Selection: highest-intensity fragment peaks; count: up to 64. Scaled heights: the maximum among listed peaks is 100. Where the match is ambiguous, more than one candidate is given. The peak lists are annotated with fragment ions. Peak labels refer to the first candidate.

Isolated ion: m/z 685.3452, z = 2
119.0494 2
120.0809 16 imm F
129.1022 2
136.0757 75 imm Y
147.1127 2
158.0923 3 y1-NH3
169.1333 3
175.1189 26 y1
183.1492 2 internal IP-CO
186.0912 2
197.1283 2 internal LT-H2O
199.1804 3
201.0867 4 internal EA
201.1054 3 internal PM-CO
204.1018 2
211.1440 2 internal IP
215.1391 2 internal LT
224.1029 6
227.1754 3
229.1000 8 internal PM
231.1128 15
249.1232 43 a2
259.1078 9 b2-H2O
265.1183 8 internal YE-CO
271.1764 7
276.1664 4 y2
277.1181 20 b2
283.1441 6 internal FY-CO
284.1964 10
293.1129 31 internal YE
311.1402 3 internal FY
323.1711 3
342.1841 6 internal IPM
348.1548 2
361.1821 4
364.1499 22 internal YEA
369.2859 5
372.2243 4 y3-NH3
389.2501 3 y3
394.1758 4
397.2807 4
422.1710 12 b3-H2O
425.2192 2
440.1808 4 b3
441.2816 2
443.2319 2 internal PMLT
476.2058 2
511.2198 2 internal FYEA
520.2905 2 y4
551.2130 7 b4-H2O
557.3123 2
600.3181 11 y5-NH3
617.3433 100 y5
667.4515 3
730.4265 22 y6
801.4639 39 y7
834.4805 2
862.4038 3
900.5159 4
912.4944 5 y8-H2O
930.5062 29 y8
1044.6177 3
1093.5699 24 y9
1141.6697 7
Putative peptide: EFYEAIPMLTR (prob. 99%)
Mods: none
Formula: C63H96N14O18S
Bonds covered: 9 of 10
Protein match: Epoxide hydrolase (LOC118279322, A0A9R0ET01)
Residues: 159-169
Organism: Spodoptera frugiperda
Order taken from the database: E1-F2

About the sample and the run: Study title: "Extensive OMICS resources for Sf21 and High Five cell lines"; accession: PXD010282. Species in the dataset: Spodoptera frugiperda and Trichoplusia ni. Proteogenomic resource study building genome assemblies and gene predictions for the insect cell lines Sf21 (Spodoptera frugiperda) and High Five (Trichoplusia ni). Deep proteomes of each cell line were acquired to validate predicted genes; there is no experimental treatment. Experimental condition: strain: Sf21; material: cells; extract: tryptic peptides, high pH reversed-phase prefractionated; method: MaxQuant Andromeda peak list, HCD FTMS. enzyme=trypsin. Multiply charged fragments may be listed at their singly charged m/z, since the data were charge-deconvoluted.